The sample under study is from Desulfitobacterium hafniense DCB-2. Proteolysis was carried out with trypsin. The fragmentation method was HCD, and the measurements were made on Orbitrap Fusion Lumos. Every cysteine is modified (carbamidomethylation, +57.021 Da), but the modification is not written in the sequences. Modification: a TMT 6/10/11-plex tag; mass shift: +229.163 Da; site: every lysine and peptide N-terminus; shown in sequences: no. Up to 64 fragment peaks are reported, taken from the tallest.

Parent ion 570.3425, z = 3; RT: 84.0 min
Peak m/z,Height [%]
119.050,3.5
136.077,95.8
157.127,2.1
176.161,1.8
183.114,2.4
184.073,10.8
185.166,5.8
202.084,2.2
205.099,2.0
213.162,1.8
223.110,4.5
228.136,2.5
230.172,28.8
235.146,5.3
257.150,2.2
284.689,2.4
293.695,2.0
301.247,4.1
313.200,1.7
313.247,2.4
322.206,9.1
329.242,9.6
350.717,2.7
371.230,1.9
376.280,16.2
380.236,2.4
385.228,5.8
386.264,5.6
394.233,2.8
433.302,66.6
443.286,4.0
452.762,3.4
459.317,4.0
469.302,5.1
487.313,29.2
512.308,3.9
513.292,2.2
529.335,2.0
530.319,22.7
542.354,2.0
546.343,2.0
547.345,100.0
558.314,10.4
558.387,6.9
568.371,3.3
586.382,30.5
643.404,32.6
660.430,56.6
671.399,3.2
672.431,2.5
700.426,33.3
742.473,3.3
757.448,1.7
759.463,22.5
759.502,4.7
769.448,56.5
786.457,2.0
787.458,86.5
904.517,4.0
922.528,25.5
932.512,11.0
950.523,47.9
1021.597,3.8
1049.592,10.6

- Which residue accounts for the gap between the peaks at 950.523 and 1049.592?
  The spacing comes out at 99.069. That corresponds to valine (V), residue mass 99.068.

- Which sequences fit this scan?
    VGTVGGSYVLNGK	99%

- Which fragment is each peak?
  y1 376.280, y2 433.302, y3 547.345, y4 660.430, y5 759.502, b1 329.242, b2 386.264, b3 487.313, b4 586.382, b5 643.404, b6 700.426, b7 787.458, b8 950.523, b9 1049.592, y3-H2O 529.335, y3-NH3 530.319, y4-NH3(2+) 322.206, y5-NH3 742.473, b3-H2O 469.302, b4-H2O 568.371, b7-H2O 769.448, b8-H2O 932.512, a1 301.247, a3 459.317, a4 558.387, a6 672.431, a7 759.463, a8 922.528, a9 1021.597, internal GGS-H2O 184.073, internal VL-CO 185.166, internal GGS 202.084, internal VL 213.162, internal LN 228.136, imm. Y 136.077, cleaved tag 230.172

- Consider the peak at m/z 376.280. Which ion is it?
  At m/z 376.280: y1, corresponding to the last residue (K), charge 1+.

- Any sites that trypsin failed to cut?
  No missed sites.

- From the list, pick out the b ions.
  b1, b2, b3, b4, b5, b6, b7, b8 and b9.

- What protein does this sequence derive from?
  Translation initiation factor IF-2 (infB, Q24UI6), residues 891 to 903.